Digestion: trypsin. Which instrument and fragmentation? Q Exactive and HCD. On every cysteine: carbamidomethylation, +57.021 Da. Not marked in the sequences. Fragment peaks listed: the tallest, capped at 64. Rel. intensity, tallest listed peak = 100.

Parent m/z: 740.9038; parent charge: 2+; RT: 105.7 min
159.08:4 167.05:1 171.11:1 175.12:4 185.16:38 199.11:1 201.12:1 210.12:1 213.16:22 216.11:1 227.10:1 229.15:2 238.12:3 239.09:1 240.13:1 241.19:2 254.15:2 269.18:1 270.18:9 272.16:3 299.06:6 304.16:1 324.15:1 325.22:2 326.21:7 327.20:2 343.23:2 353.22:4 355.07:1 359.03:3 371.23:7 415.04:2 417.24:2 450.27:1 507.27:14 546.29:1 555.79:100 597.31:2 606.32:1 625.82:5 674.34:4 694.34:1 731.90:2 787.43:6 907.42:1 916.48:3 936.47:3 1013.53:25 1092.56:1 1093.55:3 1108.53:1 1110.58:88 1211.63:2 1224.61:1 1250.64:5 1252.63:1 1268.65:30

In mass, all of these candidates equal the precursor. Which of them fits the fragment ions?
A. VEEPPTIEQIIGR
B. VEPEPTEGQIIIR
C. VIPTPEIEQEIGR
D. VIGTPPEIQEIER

Option: D; peptide: VIGTPPEIQEIER. Match counts for b and y ions: 1 for A, 1 for B, 3 for C and 17 for D.

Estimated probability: 99%
Peak assignments:
* 159.08 = GT internal
* 171.11 = IG internal
* 175.12 = y1
* 185.16 = a2
* 199.11 = TP internal
* 213.16 = b2
* 227.10 = PE internal
* 254.15 = IGT-H2O internal
* 270.18 = b3
* 272.16 = IGT internal
* 304.16 = y2
* 324.15 = PPE internal
* 343.23 = a4
* 353.22 = b4-H2O
* 371.23 = b4
* 417.24 = y3
* 450.27 = b5-H2O
* 507.27 = y8^2
* 546.29 = y4
* 555.79 = y9^2
* 597.31 = y10-H2O^2
* 606.32 = y10^2
* 625.82 = y11-H2O^2
* 674.34 = y5
* 694.34 = PPEIQE internal
* 731.90 = prec-H2O^2
* 787.43 = y6
* 916.48 = y7
* 1013.53 = y8
* 1092.56 = y9-H2O
* 1093.55 = y9-NH3
* 1110.58 = y9
* 1211.63 = y10
* 1250.64 = y11-H2O
* 1268.65 = y11